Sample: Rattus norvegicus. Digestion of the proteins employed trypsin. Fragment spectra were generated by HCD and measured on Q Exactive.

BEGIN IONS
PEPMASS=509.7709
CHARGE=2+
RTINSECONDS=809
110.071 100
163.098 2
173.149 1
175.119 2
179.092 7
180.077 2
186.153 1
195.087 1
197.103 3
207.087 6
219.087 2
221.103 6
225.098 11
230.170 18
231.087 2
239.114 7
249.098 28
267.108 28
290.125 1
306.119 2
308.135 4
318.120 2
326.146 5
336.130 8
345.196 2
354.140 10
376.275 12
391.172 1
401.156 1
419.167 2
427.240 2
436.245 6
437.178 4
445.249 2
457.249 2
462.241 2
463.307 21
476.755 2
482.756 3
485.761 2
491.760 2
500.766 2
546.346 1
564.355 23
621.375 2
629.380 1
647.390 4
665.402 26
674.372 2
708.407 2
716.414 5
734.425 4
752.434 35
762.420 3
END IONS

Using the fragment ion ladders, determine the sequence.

Neutral precursor mass: 1017.527 Da, from m/z 509.7709 at charge 2+.

For the y series, read from the C-terminus and start from water plus a proton (19.018):
y1 376.275: +357.257 = K(+229.16)
y2 463.307: +87.032 = S
y3 564.355: +101.048 = T
y4 665.402: +101.047 = T
y5 752.434: +87.032 = S
Intact peptide (MH+) less the final y ion: 266.10 = a gap (could be E + H, in either order)

b fragments, read from the N-terminus, starting with one proton (1.007):
b2 267.108: +266.101 = a gap (could be E + H, in either order)
b3 354.140: +87.032 = S

Partial sequence: (266.101 Da)STTSK[+229.1629].

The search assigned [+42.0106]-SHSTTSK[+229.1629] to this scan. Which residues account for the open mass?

266.101 = [+42.0106]-SH (calculated 266.102)
Whole peptide: calculated 1017.529 Da, measured 1017.527.

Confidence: 0.99
Labelled peaks:
- 110.071: imm H
- 752.434: y5
- 267.108: b2
- 249.098: b2-H2O
- 665.402: y4
- 564.355: y3
- 463.307: y2
- 230.170: whole tag
- 376.275: y1
- 225.098: int(HS)
- 354.140: b3
- 336.130: b3-H2O
- 239.114: a2
- 207.087: int(HS-H2O)
- 436.245: y6-H2O^2
- 326.146: a3
- 437.178: b4-H2O
- 734.425: y5-H2O
- 647.390: y4-H2O
- 197.103: int(HS-CO)
- 500.766: precursor-H2O^2
- 445.249: y6^2
- 546.346: y3-H2O